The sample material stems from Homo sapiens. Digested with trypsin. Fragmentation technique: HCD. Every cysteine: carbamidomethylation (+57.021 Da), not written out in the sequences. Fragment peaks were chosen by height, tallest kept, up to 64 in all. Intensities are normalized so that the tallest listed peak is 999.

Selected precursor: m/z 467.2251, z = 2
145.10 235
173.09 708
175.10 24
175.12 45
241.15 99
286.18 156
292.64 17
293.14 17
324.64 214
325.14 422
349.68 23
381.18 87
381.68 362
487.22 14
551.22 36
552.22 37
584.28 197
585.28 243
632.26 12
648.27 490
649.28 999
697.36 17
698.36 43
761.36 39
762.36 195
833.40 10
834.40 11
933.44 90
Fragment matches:
- 175.12: y1
- 551.22: y4
- 648.27: y5
- 324.64: y5^2+
- 761.36: y6
- 381.18: y6^2+
- 173.09: b2
- 286.18: b3
- 487.22: y4-CH4SO
- 584.28: y5-CH4SO
- 292.64: y5-CH4SO^2+
- 697.36: y6-CH4SO
- 145.10: a2
- 933.44: prec
Best candidate: TALPNM(+15.99)DR, probability 80%; or TAIPNM(+15.99)DR, probability 15%
I/L variants: identical fragment masses.
Observed mass: 932.436 Da